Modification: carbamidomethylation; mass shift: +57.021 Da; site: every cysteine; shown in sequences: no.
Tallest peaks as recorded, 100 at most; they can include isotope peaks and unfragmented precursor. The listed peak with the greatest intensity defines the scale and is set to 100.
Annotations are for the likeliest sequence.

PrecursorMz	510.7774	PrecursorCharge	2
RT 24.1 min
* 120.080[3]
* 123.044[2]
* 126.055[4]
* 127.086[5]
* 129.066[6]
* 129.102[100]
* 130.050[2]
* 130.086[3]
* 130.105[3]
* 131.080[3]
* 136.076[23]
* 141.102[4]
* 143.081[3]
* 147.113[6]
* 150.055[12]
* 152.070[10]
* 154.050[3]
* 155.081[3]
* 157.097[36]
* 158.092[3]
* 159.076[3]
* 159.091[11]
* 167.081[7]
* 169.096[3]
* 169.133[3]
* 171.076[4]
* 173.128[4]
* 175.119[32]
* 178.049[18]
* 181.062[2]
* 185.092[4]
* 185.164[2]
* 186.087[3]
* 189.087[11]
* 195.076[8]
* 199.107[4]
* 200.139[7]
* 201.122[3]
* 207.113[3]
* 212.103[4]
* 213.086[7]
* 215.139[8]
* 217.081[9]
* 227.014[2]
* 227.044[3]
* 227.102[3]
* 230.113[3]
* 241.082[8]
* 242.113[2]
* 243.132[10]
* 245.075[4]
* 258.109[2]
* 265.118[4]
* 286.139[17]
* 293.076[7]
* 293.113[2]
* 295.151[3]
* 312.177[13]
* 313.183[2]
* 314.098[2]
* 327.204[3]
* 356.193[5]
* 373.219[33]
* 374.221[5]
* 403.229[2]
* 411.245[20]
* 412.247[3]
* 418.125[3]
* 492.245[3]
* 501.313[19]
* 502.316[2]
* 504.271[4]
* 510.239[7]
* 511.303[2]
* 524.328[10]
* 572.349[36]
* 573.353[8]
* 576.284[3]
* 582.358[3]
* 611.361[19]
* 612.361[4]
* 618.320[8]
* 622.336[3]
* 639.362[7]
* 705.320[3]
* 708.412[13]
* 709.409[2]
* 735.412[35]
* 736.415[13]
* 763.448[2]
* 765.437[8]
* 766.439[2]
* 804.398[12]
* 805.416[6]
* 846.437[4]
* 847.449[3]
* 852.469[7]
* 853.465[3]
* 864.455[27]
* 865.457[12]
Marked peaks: 175.119 -> y1 +R, 373.219 -> y3 +PT, 501.313 -> y4 +K, 572.349 -> y5 +A, 735.412 -> y6 +Y, 864.455 -> y7 +E, 157.097 -> b1 +[+43.0058]-I, 286.139 -> b2 +E, 846.437 -> b7, 158.092 -> y1-NH3, 356.193 -> y3-NH3, 129.102 -> a1, 199.107 -> int. PT, 200.139 -> int. AK, 265.118 -> int. EY-CO, 293.113 -> int. EY, 327.204 -> int. KPT, 492.245 -> int. EYAK, 136.076 -> Y immonium, 130.105 -> a1+i, 374.221 -> y3+i, 502.316 -> y4+i, 573.353 -> y5+i, 736.415 -> y6+i, 865.457 -> y7+i
Plausible peptides:
1) [+43.0058]-IEYAKPTR (fairly confident, 90%)
Modified residues: carbamylation on the N-terminus
Chemical formula: C45H73N13O14
Theoretical neutral mass: 1019.5400 Da
Precursor mass error: +0.2 ppm
Explained intensity: 51%
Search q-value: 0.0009
From protein: Heterogeneous nuclear ribonucleoprotein L (HNRNPL, P14866)
Location: 265-272
Taxon: Homo sapiens
Stretches of unproven order: P6-T7

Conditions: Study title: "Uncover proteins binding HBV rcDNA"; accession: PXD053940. Taxonomy: Homo sapiens. Sample conditions: strain: HepG2-NTCP-K7; material: cell extract; time: 5 min; extract: streptavidin bead pull-down, urea elution. Cleaved with trypsin. Acquisition details: instrument Orbitrap Exploris 480, fragmentation HCD.